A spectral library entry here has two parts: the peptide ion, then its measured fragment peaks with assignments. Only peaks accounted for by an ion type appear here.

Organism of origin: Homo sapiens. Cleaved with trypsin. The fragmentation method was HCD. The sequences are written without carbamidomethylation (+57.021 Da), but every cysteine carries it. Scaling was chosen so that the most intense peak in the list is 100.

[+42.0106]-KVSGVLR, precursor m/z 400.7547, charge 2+
143.118	7	a1
158.093	2	y1-NH3
175.120	10	y1
242.187	59	a2
244.130	5	VSG internal
270.182	6	b2
271.177	5	y2-NH3
288.204	3	y2
357.215	3	b3
387.273	1	y3
444.294	7	y4
513.315	2	y5-H2O
514.299	3	y5-NH3
531.327	100	y5
612.386	1	y6-H2O
630.395	22	y6
Probability: 99%

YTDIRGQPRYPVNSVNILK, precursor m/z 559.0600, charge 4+
101.071	5	imm. Q
129.103	20	y1-H2O
130.086	14	y1-NH3
136.076	100	imm. Y
147.113	28	y1
199.181	4	IL-CO internal
200.140	4	NI-CO internal
217.082	7	TD internal
227.176	2	IL internal
228.135	4	NI internal
237.123	14	a2
242.187	3	y2-H2O
260.197	13	y2
265.119	7	b2
301.151	3	VNS internal
487.326	10	y4
544.289	4	b9++
617.305	3	b10-NH3++
618.696	31	y16+++
625.819	10	b10++
657.039	23	y17+++
673.427	4	y6
690.721	32	y18+++
700.399	3	y12++
723.878	6	b12++
780.894	5	b13++
781.396	6	b13++ isotope
783.941	4	y14-H2O++
787.462	7	y7
815.405	3	b14-H2O++
815.912	4	b14-NH3++
824.414	4	b14++
824.922	5	b14++ isotope
930.969	4	b16++
Probability: 99%

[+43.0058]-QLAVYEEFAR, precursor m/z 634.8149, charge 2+
185.127	2	LA internal
219.113	2	FA internal
246.156	4	y2
268.129	14	b2-NH3
285.155	75	b2
293.112	2	YE internal
339.165	17	b3-NH3
356.192	49	b3
376.196	2	y3-NH3
393.223	9	y3
422.156	1	YEE internal
438.235	2	b4-NH3
455.261	7	b4
522.267	15	y4
651.306	20	y5
797.348	2	y6-NH3
814.370	100	y6
913.439	72	y7
984.476	63	y8
1097.559	44	y9
Probability: 99%

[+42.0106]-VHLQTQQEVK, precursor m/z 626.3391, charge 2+
101.070	13	imm. Q
102.055	8	imm. E
110.071	26	imm. H
114.091	15	a1
129.102	33	y1-H2O
130.086	14	y1-NH3
147.113	39	y1
246.180	19	y2
251.151	23	a2
261.134	31	b2-H2O
279.144	37	b2
374.223	5	b3-H2O
392.231	9	b3
503.283	8	y4
631.350	5	y5
732.390	17	y6
860.443	36	y7
973.530	100	y8
1077.561	8	a9
1105.580	6	b9
Probability: 99%